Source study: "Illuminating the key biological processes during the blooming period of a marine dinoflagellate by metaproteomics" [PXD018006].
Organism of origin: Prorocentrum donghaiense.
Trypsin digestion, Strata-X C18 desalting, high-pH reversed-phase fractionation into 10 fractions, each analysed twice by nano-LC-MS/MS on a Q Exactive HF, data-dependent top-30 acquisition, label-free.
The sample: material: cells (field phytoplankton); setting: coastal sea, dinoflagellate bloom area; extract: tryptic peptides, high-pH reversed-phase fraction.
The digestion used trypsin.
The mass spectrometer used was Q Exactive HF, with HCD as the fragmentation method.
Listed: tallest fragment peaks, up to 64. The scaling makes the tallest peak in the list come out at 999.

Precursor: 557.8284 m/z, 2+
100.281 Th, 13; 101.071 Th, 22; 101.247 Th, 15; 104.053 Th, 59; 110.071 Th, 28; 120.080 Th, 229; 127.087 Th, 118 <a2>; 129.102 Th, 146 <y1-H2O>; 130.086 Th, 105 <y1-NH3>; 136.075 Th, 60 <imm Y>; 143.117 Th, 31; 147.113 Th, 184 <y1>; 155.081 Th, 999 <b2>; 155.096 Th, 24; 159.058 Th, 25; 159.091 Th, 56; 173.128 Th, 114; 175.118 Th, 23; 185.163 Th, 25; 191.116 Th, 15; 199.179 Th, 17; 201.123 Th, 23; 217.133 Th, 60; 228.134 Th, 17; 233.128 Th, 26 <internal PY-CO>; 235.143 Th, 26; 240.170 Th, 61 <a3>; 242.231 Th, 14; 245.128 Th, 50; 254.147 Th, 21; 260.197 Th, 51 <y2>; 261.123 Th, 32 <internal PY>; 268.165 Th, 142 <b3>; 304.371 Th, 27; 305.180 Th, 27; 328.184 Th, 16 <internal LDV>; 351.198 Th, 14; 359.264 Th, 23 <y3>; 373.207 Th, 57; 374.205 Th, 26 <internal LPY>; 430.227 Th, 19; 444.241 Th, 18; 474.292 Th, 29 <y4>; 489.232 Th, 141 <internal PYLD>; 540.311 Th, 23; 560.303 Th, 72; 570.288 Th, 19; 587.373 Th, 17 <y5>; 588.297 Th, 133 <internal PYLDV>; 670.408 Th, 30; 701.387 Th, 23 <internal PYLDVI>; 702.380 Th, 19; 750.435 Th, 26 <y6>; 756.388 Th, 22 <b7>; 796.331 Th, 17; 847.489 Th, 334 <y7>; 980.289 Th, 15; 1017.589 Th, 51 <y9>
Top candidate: PGLPYLDVIK, probability 99%
Modifications: none
Theoretical neutral mass: 1113.6434 Da
Precursor mass error: -1.0 ppm
Bonds covered: 9 of 9
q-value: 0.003
Protein: Delta-aminolevulinic acid dehydratase (PCOR1329_LOCUS72525, A0ABN9X1D5)
Position in protein: 490-499
Order not fixed by the main ion series: none